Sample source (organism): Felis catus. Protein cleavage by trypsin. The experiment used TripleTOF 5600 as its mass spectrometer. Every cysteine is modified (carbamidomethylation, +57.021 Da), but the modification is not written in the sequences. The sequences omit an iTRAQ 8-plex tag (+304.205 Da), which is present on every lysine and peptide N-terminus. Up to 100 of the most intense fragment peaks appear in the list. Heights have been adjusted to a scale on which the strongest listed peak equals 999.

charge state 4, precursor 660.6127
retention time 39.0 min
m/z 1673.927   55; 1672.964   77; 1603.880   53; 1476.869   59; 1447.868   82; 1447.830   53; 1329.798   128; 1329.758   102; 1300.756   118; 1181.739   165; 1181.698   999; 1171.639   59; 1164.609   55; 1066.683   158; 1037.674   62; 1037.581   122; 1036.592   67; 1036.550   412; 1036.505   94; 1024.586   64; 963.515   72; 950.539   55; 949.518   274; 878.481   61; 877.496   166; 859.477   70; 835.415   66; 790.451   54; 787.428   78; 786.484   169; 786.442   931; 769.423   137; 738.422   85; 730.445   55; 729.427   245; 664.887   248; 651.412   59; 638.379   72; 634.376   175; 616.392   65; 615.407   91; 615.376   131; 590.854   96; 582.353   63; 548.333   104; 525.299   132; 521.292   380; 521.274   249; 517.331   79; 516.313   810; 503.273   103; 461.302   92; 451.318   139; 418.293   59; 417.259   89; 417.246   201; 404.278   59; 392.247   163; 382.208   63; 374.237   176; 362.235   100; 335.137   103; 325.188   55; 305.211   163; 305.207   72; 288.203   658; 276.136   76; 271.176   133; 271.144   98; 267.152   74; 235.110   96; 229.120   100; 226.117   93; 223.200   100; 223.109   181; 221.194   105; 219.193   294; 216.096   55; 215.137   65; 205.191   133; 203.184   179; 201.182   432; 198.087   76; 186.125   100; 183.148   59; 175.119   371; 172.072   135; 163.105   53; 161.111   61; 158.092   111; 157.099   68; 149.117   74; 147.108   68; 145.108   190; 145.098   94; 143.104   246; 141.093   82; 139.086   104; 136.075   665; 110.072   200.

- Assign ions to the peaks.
  y_1 +R = 175.119, y_2 +L = 288.203, y_3 +E = 417.246, y_4 +V = 516.313, y_5 +V = 615.376, y_6 +N = 729.427, y_7 +G = 786.442, y_8 +Y = 949.518, y_9 +S = 1036.550, y_10 +Q = 1164.609, b_1 +S = 392.247, b_2 +E = 521.292, b_3 +L = 634.376, b_4 +K = 1066.683, b_5 +D = 1181.698, b_6^2+ +F = 664.887, b_7^2+ +F = 738.422, b_8 +Q = 1603.880, y_1-NH3 = 158.092, y_2-NH3 = 271.176, y_7-NH3 = 769.423, b_2-H2O = 503.273, b_5-H2O^2+ = 582.353, b_9-NH3 = 1673.927, GN internal = 172.072, QS-H2O internal = 198.087, QS internal = 216.096, VE internal = 229.120, FQ internal = 276.136, YGN internal = 335.137, KD internal = 548.333, Imm-Y = 136.075, cleaved tag = 305.211

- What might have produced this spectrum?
  SELKDFFQSYGNVVELR 99%

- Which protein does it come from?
  G3BP stress granule assembly factor 1 (G3BP1, A0ABI7ZPH9), residues 363 to 379.